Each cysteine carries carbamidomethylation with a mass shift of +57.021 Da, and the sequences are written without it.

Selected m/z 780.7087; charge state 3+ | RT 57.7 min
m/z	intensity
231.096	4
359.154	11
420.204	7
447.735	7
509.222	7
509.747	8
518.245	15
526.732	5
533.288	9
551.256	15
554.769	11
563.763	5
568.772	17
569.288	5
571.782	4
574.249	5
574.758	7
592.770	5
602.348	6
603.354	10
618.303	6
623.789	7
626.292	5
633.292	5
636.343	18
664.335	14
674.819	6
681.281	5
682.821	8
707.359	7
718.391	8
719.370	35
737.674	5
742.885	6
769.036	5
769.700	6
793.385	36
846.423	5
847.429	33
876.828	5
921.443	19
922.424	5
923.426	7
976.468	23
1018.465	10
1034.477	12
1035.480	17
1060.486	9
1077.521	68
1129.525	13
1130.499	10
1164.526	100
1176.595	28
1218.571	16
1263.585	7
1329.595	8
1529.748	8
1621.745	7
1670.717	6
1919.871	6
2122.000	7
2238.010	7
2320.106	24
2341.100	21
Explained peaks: internal-TE at 231.10; internal-TEQ at 359.15; y4+ at 420.20; b9++ at 518.25; y5+ at 533.29; b5+ at 551.26; b10-NH3++ at 574.25; b11-NH3++ at 623.79; a6+ at 636.34; b6+ at 664.34; b12++ at 682.82; y6+ at 719.37; b7+ at 793.39; y7+ at 847.43; b8+ at 921.44; y8+ at 976.47; b17++ at 1018.47; b9+ at 1035.48; y9-NH3+ at 1060.49; y9+ at 1077.52; b10+ at 1164.53; y10+ at 1176.60; b11+ at 1263.59; y13-H2O+ at 1529.75; b14+ at 1621.75
Potential peptides:
  LGEHNIEQNEVTEQWIDSAK | 0.99
PTMs: none; Elemental formula: C100H154N28O37; Calculated monoisotopic mass: 2339.1030 Da; Mass error: +0.6 ppm; Explained intensity: 62%; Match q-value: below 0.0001; Measured neutral mass: 2339.104 Da

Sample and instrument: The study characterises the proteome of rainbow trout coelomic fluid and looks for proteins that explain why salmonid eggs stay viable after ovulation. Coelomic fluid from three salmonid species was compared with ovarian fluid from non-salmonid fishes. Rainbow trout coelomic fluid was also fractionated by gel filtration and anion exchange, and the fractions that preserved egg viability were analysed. Proteins were digested with trypsin. For these measurements the instrument was timsTOF Pro.